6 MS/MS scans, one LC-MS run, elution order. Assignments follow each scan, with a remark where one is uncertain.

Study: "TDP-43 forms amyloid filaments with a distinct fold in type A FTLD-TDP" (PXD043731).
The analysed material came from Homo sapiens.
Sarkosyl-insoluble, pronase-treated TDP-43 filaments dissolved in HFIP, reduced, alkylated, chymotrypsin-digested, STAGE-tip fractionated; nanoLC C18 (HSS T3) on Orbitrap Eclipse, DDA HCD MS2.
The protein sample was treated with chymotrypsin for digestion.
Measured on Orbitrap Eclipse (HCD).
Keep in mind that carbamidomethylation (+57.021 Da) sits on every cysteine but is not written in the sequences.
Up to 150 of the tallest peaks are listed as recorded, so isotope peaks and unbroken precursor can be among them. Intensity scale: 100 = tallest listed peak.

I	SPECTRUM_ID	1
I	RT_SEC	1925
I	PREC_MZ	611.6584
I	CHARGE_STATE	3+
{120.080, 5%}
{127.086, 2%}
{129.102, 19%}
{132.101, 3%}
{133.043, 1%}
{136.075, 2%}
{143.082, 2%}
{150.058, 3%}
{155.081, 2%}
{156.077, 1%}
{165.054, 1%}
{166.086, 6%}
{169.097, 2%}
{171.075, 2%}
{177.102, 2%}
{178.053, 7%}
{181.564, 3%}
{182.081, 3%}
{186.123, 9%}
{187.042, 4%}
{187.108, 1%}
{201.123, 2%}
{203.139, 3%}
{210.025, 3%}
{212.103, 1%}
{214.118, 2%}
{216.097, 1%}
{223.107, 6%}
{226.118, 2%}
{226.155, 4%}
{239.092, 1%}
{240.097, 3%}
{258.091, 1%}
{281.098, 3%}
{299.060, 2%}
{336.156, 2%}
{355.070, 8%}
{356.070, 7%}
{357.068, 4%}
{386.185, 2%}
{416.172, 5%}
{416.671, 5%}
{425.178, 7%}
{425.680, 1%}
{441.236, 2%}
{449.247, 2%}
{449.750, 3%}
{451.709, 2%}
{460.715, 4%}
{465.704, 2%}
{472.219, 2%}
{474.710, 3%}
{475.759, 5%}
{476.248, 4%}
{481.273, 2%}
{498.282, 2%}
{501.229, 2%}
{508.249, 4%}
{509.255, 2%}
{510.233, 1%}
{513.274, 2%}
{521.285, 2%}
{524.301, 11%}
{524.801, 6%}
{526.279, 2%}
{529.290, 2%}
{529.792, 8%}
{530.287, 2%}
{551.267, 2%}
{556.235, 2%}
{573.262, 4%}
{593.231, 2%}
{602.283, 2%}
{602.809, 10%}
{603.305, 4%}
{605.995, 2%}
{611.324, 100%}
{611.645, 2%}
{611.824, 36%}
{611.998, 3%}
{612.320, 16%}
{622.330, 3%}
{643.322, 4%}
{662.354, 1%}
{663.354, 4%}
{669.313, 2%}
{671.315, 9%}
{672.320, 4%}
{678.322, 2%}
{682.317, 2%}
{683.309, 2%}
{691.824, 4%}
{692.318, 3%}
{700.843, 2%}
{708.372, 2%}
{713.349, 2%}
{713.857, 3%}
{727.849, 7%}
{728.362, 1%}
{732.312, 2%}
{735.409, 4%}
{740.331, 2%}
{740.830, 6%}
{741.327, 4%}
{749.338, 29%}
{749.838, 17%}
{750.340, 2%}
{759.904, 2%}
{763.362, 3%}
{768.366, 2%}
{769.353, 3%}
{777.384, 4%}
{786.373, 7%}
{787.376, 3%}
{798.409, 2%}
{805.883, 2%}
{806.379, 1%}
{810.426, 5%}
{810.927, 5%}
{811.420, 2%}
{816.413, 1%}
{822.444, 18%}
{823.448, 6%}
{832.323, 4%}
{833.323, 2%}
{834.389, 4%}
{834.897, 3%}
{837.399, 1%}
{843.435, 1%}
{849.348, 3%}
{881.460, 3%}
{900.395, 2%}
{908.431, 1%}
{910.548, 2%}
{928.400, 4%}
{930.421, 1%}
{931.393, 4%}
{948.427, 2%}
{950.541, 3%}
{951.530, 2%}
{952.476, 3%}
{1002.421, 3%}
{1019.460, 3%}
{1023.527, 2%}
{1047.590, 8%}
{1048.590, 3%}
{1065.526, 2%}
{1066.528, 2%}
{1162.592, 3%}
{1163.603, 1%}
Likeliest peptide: NVTNKNDPKSINSRVF, probability 0.99
PTMs: none
Share of listed intensity explained: 16%
Specificity: one end was not made by the enzyme
Peak labels:
- y1, 166.09
- y5, 622.33
- y6, 735.41
- y7, 822.44
- y8, 950.54
- y9, 1047.59
- y9(2+), 524.30
- y13(2+), 759.90
- y14(2+), 810.43
- b2, 214.12
- b7, 786.37
- b7-H2O, 768.37
- b7-NH3, 769.35
- a2, 186.12
- imm F, 120.08
- y9(2+)+i, 524.80
- b7+i, 787.38
- y14(2+)+i, 810.93
- y7+i, 823.45
- y9+i, 1048.59

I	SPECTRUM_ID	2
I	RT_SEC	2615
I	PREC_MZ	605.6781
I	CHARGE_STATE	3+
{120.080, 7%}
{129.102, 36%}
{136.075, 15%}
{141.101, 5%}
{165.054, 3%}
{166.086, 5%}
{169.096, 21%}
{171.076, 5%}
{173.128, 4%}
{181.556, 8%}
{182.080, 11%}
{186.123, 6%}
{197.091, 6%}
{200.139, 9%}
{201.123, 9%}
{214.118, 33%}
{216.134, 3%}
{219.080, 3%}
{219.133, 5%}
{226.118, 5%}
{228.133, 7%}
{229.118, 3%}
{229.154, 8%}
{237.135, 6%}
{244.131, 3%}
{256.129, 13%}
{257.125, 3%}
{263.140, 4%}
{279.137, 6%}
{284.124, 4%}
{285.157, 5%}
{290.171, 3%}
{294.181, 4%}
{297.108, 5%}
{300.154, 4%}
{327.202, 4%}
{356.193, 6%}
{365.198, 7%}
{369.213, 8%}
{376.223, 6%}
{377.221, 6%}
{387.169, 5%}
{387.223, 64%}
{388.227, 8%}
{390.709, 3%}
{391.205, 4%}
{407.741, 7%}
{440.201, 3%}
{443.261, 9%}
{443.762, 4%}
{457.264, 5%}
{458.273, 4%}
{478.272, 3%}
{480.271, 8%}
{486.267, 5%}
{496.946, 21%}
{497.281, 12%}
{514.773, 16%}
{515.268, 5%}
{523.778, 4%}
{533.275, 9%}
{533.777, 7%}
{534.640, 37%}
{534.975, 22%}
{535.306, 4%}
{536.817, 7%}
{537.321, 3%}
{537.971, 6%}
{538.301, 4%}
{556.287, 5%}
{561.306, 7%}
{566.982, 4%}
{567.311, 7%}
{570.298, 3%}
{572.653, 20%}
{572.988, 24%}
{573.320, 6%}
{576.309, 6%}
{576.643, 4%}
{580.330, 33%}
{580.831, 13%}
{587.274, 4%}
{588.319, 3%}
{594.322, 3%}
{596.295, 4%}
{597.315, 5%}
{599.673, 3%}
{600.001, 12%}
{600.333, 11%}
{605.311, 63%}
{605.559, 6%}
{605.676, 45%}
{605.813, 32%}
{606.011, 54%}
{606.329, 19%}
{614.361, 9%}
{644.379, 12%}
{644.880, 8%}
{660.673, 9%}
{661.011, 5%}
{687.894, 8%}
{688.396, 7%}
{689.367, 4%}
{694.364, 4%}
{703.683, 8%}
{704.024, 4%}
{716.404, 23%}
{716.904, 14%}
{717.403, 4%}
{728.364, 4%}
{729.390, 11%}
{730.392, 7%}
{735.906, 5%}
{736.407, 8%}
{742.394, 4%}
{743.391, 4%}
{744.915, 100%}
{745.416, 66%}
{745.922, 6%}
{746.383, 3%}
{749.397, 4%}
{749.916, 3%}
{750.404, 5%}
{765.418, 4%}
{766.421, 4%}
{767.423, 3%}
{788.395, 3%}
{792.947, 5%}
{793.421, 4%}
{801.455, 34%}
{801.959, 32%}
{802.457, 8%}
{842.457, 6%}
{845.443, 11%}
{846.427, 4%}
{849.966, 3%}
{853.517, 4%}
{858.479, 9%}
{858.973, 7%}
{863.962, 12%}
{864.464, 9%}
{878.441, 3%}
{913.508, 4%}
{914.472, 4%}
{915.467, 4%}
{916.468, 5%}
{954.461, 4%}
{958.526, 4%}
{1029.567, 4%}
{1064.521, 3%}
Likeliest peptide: VNLGGSKSISISVARGGGR, probability 0.99
PTMs: none
Share of listed intensity explained: 53%
From protein: Keratin, type II cytoskeletal 1 (KRT1, P04264)
Protein positions: 68-86
Specificity: one end was not made by the enzyme
Peak labels:
- y10(2+), 480.27
- y11(2+), 536.82
- y12(2+), 580.33
- y13(2+), 644.38
- y14(2+), 687.89
- y15(2+), 716.40
- y16(2+), 744.92
- y16(3+), 496.95
- y17(2+), 801.46
- y17(3+), 534.64
- y18(2+), 858.48
- y18(3+), 572.65
- b2, 214.12
- b3, 327.20
- y8-NH3, 742.39
- y16-H2O(2+), 735.91
- y16-NH3(2+), 736.41
- y17-NH3(2+), 792.95
- y18-NH3(2+), 849.97
- b2-NH3, 197.09
- a2, 186.12
- parent-H2O(3+), 599.67
- parent-NH3(3+), 600.00
- parent(3+), 605.68
- LGG internal, 228.13
- NLG internal, 285.16
- SISV internal, 387.22
- SISV internal+i, 388.23
- y16(3+)+i, 497.28
- y17(3+)+i, 534.98
- y17(3+)+2i, 535.31
- y11(2+)+i, 537.32
- y18(3+)+i, 572.99
- y18(3+)+2i, 573.32
- y12(2+)+i, 580.83
- parent-NH3(3+)+i, 600.33
- parent(3+)+i, 606.01
- y13(2+)+i, 644.88
- y14(2+)+i, 688.40
- y15(2+)+i, 716.90
- y15(2+)+2i, 717.40
- y16(2+)+i, 745.42
- y16(2+)+2i, 745.92
- y17(2+)+i, 801.96
- y17(2+)+2i, 802.46

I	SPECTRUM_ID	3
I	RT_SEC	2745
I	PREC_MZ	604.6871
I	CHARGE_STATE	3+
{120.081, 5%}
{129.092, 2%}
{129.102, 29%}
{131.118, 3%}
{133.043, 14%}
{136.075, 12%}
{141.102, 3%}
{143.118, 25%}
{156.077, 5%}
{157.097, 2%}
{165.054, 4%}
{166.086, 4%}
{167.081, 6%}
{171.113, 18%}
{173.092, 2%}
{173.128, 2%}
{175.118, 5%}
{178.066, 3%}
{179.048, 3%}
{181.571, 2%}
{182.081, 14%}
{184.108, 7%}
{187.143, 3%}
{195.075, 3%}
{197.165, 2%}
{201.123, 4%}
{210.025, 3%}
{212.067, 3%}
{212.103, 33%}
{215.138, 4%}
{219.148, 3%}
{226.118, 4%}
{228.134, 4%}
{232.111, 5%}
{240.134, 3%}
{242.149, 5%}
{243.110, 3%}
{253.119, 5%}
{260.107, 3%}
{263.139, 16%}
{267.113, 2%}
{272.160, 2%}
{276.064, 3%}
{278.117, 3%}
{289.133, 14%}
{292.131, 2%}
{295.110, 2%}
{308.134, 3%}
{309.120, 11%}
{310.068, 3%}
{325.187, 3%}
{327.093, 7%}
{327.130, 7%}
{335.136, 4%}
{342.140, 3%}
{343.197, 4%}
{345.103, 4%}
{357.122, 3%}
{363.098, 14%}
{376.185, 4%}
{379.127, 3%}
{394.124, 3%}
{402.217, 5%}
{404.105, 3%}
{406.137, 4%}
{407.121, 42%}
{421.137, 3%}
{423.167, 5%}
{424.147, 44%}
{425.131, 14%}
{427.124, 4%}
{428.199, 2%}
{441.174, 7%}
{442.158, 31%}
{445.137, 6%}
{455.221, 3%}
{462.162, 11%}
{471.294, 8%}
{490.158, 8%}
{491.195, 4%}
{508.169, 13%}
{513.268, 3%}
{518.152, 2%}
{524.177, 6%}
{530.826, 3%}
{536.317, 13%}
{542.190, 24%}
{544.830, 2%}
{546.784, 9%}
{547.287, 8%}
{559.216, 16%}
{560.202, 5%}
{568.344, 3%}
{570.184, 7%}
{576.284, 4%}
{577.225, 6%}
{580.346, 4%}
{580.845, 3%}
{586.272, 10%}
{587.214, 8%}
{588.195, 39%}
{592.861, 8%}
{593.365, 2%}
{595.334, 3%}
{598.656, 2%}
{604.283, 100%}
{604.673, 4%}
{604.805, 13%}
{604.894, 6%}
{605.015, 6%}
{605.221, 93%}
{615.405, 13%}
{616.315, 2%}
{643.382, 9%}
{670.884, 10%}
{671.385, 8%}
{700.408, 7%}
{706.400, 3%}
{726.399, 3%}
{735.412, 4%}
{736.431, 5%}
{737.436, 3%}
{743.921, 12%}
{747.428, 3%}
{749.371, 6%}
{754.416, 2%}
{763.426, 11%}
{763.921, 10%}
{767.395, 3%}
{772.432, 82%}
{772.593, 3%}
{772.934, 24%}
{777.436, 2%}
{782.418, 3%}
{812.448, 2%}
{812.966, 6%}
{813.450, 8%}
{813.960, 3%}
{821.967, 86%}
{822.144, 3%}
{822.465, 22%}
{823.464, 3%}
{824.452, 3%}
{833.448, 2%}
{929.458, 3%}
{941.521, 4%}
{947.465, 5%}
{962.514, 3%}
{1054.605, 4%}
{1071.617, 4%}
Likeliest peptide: unidentified

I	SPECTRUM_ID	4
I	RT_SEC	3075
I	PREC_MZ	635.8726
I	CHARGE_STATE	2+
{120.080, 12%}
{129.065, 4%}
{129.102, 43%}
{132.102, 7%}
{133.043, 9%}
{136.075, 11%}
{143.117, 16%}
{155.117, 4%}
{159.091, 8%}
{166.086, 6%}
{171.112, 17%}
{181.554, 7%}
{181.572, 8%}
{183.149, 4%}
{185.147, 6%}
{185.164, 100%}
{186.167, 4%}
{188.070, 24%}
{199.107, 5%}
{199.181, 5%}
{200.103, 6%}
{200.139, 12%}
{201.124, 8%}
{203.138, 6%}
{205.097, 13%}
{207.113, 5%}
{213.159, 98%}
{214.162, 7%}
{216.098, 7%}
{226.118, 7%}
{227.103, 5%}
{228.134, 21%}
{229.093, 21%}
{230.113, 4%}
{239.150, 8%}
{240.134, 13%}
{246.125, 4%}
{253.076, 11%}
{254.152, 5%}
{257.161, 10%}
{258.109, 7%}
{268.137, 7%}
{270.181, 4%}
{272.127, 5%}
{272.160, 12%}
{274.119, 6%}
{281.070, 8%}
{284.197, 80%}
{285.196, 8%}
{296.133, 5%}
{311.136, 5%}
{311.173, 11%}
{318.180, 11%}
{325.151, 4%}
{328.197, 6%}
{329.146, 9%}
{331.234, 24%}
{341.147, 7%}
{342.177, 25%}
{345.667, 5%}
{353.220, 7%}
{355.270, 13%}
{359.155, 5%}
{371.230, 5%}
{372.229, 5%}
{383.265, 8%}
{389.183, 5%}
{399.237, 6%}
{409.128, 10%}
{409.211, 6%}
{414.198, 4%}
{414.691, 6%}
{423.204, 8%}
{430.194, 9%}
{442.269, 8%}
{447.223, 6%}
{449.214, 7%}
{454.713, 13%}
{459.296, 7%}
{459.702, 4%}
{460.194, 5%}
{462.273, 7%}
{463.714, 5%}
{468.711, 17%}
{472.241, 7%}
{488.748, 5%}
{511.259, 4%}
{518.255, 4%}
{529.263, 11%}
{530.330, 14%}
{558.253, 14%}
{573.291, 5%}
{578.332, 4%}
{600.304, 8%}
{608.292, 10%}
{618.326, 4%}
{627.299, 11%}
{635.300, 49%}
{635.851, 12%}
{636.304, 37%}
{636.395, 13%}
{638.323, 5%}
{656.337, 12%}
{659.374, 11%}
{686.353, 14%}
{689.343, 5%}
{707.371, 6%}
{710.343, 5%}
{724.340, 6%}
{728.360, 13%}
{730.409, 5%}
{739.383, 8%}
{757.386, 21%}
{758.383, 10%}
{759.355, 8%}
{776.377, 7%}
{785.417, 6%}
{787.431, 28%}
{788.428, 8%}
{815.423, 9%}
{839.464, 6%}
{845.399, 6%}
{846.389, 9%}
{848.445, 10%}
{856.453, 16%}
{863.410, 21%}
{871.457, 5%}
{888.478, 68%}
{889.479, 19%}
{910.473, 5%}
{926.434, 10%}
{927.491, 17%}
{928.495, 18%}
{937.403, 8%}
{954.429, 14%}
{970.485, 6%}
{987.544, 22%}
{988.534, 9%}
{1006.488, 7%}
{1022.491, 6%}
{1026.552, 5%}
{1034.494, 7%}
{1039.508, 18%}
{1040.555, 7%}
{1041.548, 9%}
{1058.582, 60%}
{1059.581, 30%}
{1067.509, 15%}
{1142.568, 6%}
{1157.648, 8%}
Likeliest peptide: IVAVTGAEAQKAL, probability 0.99
PTMs: none
Share of listed intensity explained: 39%
From protein: Alanine--tRNA ligase, cytoplasmic (AARS1, P49588)
Protein positions: 752-764
Specificity: one end was not made by the enzyme
Peak labels:
- y1, 132.10
- y2, 203.14
- y3, 331.23
- y4, 459.30
- y5, 530.33
- y6, 659.37
- y7, 730.41
- y8, 787.43
- y9, 888.48
- y10, 987.54
- y11, 1058.58
- y12, 1157.65
- b2, 213.16
- b3, 284.20
- b4, 383.27
- y4-NH3, 442.27
- y9-NH3, 871.46
- y11-NH3, 1041.55
- a2, 185.16
- a4, 355.27
- TGA internal, 230.11
- GAE internal, 258.11
- VAV internal, 270.18
- AVT internal, 272.16
- EAQ-H2O internal, 311.14
- AQK internal, 328.20
- EAQ internal, 329.15
- TGAE internal, 359.16
- VAVT internal, 371.23
- AQKA internal, 399.24
- a2+i, 186.17
- b2+i, 214.16
- y8+i, 788.43
- y9+i, 889.48
- y11+i, 1059.58

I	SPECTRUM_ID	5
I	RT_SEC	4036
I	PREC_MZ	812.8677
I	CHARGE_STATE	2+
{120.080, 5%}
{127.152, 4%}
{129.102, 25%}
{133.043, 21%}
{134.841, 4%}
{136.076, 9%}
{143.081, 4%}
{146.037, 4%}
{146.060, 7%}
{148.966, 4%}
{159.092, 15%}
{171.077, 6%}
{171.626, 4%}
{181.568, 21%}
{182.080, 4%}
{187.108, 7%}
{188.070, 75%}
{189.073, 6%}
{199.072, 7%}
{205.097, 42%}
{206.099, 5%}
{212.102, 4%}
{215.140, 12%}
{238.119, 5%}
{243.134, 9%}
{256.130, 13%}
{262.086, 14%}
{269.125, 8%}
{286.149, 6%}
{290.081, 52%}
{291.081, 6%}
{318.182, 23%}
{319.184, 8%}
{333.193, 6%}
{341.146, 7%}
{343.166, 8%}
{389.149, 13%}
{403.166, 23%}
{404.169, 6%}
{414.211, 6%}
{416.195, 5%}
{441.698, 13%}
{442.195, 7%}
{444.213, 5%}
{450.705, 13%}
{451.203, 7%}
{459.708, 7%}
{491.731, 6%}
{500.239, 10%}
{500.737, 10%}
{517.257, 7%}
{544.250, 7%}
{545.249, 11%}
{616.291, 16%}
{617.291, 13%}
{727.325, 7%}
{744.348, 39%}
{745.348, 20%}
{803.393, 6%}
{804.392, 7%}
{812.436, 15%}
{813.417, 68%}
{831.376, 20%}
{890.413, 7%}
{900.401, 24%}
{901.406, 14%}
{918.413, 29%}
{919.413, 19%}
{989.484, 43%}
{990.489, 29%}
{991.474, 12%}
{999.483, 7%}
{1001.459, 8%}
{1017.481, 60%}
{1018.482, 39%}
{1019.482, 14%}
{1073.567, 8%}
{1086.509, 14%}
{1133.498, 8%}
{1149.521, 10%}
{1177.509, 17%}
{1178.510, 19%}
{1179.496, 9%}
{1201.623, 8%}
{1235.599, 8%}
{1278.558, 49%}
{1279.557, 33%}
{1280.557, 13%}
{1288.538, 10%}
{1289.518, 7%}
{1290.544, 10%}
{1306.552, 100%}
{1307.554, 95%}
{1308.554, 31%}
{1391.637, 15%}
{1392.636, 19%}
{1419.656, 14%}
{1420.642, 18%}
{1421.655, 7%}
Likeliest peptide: ERQMAQSSVCEIW selected as M+1, probability 0.99
PTMs: only the fixed ones
Share of listed intensity explained: 71%
From protein: Isoform 3 of Ankyrin repeat and sterile alpha motif domain-containing protein 1B (ANKS1B, Q7Z6G8-3)
Protein positions: 243-255
Peak labels:
- y1, 205.10
- y2, 318.18
- b2, 286.15
- b3, 414.21
- b4, 545.25
- b5, 616.29
- b6, 744.35
- b7, 831.38
- b7(2+), 416.20
- b8, 918.41
- b8(2+), 459.71
- b9, 1017.48
- b10, 1177.51
- b11, 1306.55
- b12, 1419.66
- b2-NH3, 269.13
- b6-NH3, 727.33
- b8-H2O, 900.40
- b8-H2O(2+), 450.71
- b9-H2O, 999.48
- b9-H2O(2+), 500.24
- b9-NH3(2+), 500.74
- b11-H2O, 1288.54
- b11-NH3, 1289.52
- a4, 517.26
- a8, 890.41
- a9, 989.48
- a10, 1149.52
- a11, 1278.56
- a12, 1391.64
- SV internal, 187.11
- EI-CO internal, 215.14
- EI internal, 243.13
- CE-CO internal, 262.09
- CE internal, 290.08
- VCE internal, 389.15
- CEI internal, 403.17
- imm C(cam), 133.04
- imm W, 159.09
- y1+i, 206.10
- CE internal+i, 291.08
- y2+i, 319.18
- CEI internal+i, 404.17
- b8-H2O(2+)+i, 451.20
- b5+i, 617.29
- b6+i, 745.35
- b8-H2O+i, 901.41
- b8+i, 919.41
- a9+i, 990.49
- b9+i, 1018.48
- b9+2i, 1019.48
- b10+i, 1178.51
- a11+i, 1279.56
- a11+2i, 1280.56
- b11+i, 1307.55
- b11+2i, 1308.55
- a12+i, 1392.64

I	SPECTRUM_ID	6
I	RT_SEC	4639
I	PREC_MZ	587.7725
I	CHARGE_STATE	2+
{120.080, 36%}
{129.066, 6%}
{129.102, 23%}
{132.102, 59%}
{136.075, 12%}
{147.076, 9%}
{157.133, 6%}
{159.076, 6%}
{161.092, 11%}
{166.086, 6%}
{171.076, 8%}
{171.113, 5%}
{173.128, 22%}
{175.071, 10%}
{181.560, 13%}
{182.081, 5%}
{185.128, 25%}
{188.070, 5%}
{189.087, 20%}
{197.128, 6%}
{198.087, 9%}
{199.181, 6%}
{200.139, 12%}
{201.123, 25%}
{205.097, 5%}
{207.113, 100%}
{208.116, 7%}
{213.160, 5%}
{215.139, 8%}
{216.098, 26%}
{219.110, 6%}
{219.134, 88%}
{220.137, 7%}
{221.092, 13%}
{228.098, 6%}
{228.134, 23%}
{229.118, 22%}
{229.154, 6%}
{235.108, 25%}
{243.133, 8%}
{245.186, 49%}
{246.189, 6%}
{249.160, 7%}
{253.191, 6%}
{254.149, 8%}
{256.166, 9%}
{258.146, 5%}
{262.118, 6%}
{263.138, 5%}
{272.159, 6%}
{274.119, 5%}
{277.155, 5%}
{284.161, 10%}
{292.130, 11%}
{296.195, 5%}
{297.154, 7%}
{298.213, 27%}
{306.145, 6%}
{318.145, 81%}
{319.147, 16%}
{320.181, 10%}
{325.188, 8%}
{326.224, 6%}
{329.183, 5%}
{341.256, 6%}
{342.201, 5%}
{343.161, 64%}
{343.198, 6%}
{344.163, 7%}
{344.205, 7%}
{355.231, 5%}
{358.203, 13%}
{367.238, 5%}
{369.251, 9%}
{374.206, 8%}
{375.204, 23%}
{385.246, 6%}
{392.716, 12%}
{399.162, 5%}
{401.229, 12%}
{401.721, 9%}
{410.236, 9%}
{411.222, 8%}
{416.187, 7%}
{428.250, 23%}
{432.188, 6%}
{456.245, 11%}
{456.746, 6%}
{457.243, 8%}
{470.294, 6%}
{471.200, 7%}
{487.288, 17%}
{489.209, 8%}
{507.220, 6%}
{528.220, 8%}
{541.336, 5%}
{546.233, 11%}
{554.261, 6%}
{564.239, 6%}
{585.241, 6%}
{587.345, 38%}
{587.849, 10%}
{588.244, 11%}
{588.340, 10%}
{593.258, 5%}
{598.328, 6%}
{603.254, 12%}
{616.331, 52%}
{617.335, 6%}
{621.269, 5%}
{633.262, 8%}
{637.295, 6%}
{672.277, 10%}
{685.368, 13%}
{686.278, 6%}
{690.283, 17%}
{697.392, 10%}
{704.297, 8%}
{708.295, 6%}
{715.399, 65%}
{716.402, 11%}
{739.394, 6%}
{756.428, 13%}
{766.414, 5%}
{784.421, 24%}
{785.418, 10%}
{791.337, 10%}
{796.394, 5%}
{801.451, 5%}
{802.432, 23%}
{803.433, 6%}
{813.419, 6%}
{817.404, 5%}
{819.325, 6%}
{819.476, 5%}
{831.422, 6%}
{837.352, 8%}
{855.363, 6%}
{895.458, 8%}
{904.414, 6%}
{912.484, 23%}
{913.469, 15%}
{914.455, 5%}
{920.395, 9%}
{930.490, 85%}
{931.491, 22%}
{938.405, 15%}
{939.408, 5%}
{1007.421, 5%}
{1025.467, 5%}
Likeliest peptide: SFGGGTGSGFTSL, probability 0.99
PTMs: none
Share of listed intensity explained: 25%
Specificity: one end was not made by the enzyme
Peak labels:
- y1, 132.10
- y2, 219.13
- y3, 320.18
- b2, 235.11
- b3, 292.13
- b6, 507.22
- b7, 564.24
- b9, 708.30
- b10, 855.36
- y2-H2O, 201.12
- b3-H2O, 274.12
- b6-H2O, 489.21
- b7-H2O, 546.23
- b8-H2O, 633.26
- b9-H2O, 690.28
- b10-H2O, 837.35
- b11-H2O, 938.41
- a2, 207.11
- GGT-H2O internal, 198.09
- GGT internal, 216.10
- FGG internal, 262.12
- GFT internal, 306.15
- imm F, 120.08
- a2+i, 208.12
- y2+i, 220.14
- b11-H2O+i, 939.41